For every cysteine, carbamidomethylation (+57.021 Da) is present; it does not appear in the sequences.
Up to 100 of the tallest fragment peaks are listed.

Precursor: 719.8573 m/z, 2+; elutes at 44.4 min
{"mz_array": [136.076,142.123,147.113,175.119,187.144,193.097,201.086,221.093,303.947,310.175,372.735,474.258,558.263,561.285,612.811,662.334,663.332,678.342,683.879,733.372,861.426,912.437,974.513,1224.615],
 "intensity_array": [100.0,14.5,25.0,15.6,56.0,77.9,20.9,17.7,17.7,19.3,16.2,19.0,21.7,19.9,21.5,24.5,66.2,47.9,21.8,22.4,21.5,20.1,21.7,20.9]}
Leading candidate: EAYTLQATSPETK (confident, 99%)
Chemical formula: C62H99N15O24
Precursor error: +0.9 ppm
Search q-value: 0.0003
From protein: Rho guanine nucleotide exchange factor 40 (Arhgef40, Q3UPH7)
Location: 1346-1358
Neutral mass: 1437.700 Da
Peak labels:
- immonium Y, 136.076
- y1, 147.113
- b2, 201.086
- y4, 474.258
- y5, 561.285
- y6, 662.334
- y7, 733.372
- y8, 861.426
- y9, 974.513

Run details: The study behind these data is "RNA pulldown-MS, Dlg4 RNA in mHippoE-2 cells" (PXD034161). The sample under study is from Mus musculus. Sample conditions: strain: mHippoE-2; material: hippocampal cell line lysate; extract: RNA pulldown, streptavidin-agarose, biotin elution. Proteolytic enzyme: trypsin. Recorded on Q Exactive HF.